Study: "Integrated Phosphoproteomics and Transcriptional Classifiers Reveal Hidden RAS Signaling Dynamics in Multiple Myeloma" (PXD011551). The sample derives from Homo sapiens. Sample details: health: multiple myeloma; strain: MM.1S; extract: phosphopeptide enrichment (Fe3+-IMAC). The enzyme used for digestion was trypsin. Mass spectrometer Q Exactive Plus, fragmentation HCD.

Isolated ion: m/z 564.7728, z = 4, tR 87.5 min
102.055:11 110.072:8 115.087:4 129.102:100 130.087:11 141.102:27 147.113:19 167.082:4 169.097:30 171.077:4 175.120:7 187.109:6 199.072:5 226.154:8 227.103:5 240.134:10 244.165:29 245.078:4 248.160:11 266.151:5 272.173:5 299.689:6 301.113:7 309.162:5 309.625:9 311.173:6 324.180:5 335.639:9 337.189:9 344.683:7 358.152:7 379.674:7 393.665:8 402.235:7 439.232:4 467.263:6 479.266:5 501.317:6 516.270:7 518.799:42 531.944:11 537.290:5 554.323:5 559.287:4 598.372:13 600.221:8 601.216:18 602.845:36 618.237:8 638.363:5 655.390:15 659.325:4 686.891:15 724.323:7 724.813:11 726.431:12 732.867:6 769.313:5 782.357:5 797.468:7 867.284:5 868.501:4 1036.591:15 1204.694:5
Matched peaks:
y1 +K	147.113
y4 +PTR	501.317
y5 +P	598.372
y5²⁺	299.689
y6 +G	655.390
y7 +A	726.431
y8 +A	797.468
y9 +A	868.501
y11 +PA	1036.591
y11²⁺	518.799
y12²⁺ +A	554.323
y13 +P	1204.694
y13²⁺	602.845
y13³⁺	402.235
y14²⁺ +A	638.363
y15²⁺ +P	686.891
y1-H2O	129.102
y1-NH3	130.087
b5-H3PO4	618.237
b5-H3PO4²⁺	309.625
b6-H3PO4²⁺	358.152
b7-NH3	867.284
b7-H3PO4²⁺	393.665
int(APA)	240.134
int(PAP)	266.151
int(APAA)	311.173
int(PAPA)	337.189
int(PAAAAG)	439.232
int(PAPAAA)	479.266
Candidates, best first:
* QRS[+79.9663]PS[+79.9663]PAPAPAPAAAAGPPTRK - confident
PTMs: phosphorylation on S3 and phosphorylation on S5
Molecular formula: C91H152N30O33P2
Precursor error: +0.3 ppm
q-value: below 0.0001